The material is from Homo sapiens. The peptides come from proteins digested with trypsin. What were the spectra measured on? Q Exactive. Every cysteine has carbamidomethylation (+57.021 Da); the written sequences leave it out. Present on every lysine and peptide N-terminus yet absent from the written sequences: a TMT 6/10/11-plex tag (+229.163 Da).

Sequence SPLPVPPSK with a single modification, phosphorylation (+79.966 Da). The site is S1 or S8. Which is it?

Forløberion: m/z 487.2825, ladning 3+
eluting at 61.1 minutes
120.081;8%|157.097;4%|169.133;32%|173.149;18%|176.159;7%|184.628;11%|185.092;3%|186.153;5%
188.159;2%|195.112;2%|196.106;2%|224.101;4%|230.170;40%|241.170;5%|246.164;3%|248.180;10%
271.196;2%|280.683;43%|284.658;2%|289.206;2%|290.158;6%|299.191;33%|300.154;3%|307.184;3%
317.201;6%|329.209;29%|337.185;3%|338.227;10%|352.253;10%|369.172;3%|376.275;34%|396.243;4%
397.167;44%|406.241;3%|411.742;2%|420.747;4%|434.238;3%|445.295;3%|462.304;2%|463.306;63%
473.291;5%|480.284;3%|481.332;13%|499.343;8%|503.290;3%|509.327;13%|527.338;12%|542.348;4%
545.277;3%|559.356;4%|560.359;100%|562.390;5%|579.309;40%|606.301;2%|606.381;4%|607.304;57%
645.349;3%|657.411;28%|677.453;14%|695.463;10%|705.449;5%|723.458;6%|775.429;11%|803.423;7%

The answer is S1, corresponding to S[+79.9663]PLPVPPSK. When tested against y2 at 463.306, y3 at 560.359 and b3 at 607.304, the placement at S1 holds and the placement at S8 does not.

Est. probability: 0.99
Labelled peaks: y1 = 376.28 | y2 = 463.31 | y3 = 560.36 | y3^2+ = 280.68 | y4 = 657.41 | y4^2+ = 329.21 | b1 = 397.17 | b3 = 607.30 | b5 = 803.42 | y2-H2O = 445.30 | y3-H2O = 542.35 | b2-H3PO4 = 396.24 | b3-H3PO4 = 509.33 | b4-H3PO4 = 606.38 | b5-H3PO4 = 705.45 | a1 = 369.17 | a3 = 579.31 | a5 = 775.43 | PS-CO internal = 157.10 | PS internal = 185.09 | PP internal = 195.11 | tag ion = 230.17